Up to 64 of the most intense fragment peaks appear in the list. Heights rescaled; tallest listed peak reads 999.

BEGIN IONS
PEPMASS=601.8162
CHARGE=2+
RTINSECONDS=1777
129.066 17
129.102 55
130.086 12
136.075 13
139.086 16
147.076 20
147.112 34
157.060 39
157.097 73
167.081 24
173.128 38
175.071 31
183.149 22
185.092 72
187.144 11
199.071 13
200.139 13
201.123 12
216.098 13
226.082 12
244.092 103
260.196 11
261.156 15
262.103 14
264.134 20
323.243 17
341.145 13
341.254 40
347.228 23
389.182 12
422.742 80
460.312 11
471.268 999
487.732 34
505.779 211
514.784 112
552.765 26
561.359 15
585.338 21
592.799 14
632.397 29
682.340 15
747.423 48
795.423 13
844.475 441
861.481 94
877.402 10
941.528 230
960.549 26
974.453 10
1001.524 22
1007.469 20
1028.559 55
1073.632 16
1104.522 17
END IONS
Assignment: SSSPPDATLSLK (0.99)
Mods: none
Calculated mass: 1201.6190 Da
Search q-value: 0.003
Neutral mass: 1201.618 Da
Interpreted peaks: 147.112 (y1+ +K); 260.196 (y2+ +L); 347.228 (y3+ +S); 460.312 (y4+ +L); 561.359 (y5+ +T); 632.397 (y6+ +A); 747.423 (y7+ +D); 844.475 (y8+ +P); 422.742 (y8++); 941.528 (y9+ +P); 471.268 (y9++); 1028.559 (y10+ +S); 514.784 (y10++); 175.071 (b2+ +SS); 262.103 (b3+ +S); 129.102 (y1-H2O+); 130.086 (y1-NH3+); 505.779 (y10-H2O++); 157.060 (b2-H2O+); 244.092 (b3-H2O+); 341.145 (b4-H2O+); 147.076 (a2+); 157.097 (internal SP-CO); 167.081 (internal SP-H2O); 173.128 (internal LS-CO); 185.092 (internal SP); 201.123 (internal LS)

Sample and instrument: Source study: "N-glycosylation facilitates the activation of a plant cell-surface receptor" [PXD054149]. Sample species: Arabidopsis thaliana. Sample conditions: material: seedlings, MIK2-HA gel band; genotype: 35S::MIK2-HA overexpression; time: 2 weeks; medium: 1/2 MS plates; extract: anti-HA immunoprecipitation, in-gel trypsin digest. Digest: trypsin. The spectra come from Orbitrap Fusion Lumos, and fragmentation was by HCD.